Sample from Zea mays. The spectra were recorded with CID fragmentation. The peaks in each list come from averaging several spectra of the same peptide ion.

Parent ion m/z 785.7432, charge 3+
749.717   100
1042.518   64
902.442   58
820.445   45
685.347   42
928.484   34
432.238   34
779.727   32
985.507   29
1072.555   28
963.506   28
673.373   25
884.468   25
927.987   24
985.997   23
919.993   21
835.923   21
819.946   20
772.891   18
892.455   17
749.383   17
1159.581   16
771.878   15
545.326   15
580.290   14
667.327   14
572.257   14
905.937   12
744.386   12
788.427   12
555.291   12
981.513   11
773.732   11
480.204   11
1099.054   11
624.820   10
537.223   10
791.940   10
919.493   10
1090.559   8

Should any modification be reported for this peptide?
No, nothing to report.

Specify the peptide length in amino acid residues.
It has 23 residues.

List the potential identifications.
GTLNDALKPAQSSGLDNQIGDLK (99%)

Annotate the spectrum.
| m/z | ion |
|---|---|
| 432.238 | y4 |
| 545.326 | y5 |
| 673.373 | y6 |
| 902.442 | y8 |
| 1072.555 | y10 |
| 1159.581 | y11 |
| 580.290 | y11^2 |
| 771.878 | y15^2 |
| 835.923 | y16^2 |
| 892.455 | y17^2 |
| 927.987 | y18^2 |
| 985.507 | y19^2 |
| 1042.518 | y20^2 |
| 1099.054 | y21^2 |
| 572.257 | b6 |
| 685.347 | b7 |
| 981.513 | b10 |
| 555.291 | b11^2 |
| 905.937 | b18^2 |
| 1090.559 | y21-NH3^2 |
| 667.327 | b7-H2O |
| 963.506 | b10-H2O |
| 779.727 | precursor-H2O^3 |
| 928.484 | y18^2+i |
| 985.997 | y19^2+i |